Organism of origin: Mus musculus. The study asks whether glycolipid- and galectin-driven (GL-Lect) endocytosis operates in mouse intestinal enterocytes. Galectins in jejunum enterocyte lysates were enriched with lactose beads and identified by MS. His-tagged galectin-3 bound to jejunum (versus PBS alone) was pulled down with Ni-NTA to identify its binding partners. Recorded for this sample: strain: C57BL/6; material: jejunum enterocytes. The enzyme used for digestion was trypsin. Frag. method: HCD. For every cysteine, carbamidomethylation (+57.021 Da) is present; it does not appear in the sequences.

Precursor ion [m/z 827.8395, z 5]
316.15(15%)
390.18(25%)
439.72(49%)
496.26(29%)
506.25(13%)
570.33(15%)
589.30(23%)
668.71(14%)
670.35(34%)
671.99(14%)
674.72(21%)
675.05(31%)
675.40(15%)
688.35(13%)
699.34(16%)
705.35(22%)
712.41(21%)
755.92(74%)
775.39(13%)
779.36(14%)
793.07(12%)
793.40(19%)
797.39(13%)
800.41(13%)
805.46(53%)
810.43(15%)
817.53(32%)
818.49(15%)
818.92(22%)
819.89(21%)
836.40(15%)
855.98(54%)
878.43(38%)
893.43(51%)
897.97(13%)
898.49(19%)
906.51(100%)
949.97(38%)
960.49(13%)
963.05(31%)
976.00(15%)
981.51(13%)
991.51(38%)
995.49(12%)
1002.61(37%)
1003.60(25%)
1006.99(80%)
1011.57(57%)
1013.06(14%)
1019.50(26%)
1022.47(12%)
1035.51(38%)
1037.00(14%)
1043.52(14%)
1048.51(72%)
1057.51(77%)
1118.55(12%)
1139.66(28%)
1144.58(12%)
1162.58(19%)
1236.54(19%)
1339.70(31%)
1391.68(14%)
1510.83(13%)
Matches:
1. HRPDLCVIWVDAHADINTPLTTVSGNIHGQPLSFLIK: confident, 99%
Modified residues: only the fixed ones | Theoretical neutral mass: 4134.1473 Da | Error: +3.3 ppm | Intensity explained: 63% | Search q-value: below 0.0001 | From protein: Arginase-2, mitochondrial (Arg2, O08691) | Location: 133-169 | Observed mass: 4134.161 Da | Residues whose order the peaks leave open: H1-D4, L5-C6, V10-D11, A12-D15, G25-I27, H28-K37
Assignments: 1139.66 y10, 570.33 y10^2, 712.41 y13^2, 1510.83 y14, 755.92 y14^2, 805.46 y15^2, 855.98 y16^2, 906.51 y17^2, 963.05 y18^2, 1011.57 y19^2, 674.72 y19^3, 506.25 b4, 779.36 b6, 390.18 b6^2, 878.43 b7, 439.72 b7^2, 991.51 b8, 496.26 b8^2, 589.30 b9^2, 1391.68 b11, 893.43 b15^2, 949.97 b16^2, 1006.99 b17^2, 1057.51 b18^2, 705.35 b18^3, 1162.58 b20^2, 775.39 b20^3, 1048.51 b18-H2O^2, 675.05 y19^3 isotope